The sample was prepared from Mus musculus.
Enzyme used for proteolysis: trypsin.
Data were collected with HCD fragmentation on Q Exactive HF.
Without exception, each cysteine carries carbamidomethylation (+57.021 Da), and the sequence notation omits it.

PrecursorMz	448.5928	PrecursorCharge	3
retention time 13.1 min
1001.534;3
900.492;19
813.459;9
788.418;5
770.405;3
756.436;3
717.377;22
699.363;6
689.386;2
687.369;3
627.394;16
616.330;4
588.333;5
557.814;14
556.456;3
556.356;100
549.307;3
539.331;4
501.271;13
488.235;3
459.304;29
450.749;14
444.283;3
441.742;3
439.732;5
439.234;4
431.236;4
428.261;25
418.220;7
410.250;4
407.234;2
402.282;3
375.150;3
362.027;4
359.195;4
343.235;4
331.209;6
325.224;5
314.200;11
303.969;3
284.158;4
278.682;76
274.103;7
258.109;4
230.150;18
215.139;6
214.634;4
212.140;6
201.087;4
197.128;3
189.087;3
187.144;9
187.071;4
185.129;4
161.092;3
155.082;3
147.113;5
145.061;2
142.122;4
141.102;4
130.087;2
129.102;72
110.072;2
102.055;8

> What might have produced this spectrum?
  TKLTSGEAPGVRK (prob. 99%)

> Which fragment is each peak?
imm. E at 102.055; y1-H2O at 129.102; y1-NH3 at 130.087; int SG at 145.061; y1 at 147.113; int PG at 155.082; int TS-CO at 161.092; int GE at 187.071; int LT-CO at 187.144; int TS at 189.087; int LT-H2O at 197.128; int EA at 201.087; b2-H2O at 212.140; int LT at 215.139; b2 at 230.150; int GEA at 258.109; int SGE at 274.103; y5 2+ at 278.682; y6 2+ at 314.200; b3-H2O at 325.224; b3 at 343.235; b7 2+ at 359.195; int TSGE at 375.150; y3 at 402.282; y8 2+ at 407.234; int PGVR at 410.250; y9-H2O 2+ at 441.742; b4 at 444.283; y9 2+ at 450.749; y4 at 459.304; y10 2+ at 501.271; y5-NH3 at 539.331; y11-NH3 2+ at 549.307; y5 at 556.356; y11 2+ at 557.814; b6 at 588.333; y6 at 627.394; a7 at 689.386; b7-H2O at 699.363; b7 at 717.377; y7 at 756.436; b8-H2O at 770.405; b8 at 788.418; y8 at 813.459; y9 at 900.492; y10 at 1001.534

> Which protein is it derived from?
Titin (Ttn, A2ASS6), residues 32314 to 32326.

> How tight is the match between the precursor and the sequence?
Since the calculated m/z is 448.5929, the error works out to -0.2 ppm.

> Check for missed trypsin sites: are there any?
n = 2; after K2 and R12.

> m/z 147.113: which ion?
m/z 147.113 represents y1, namely the last residue (K), charge 1+.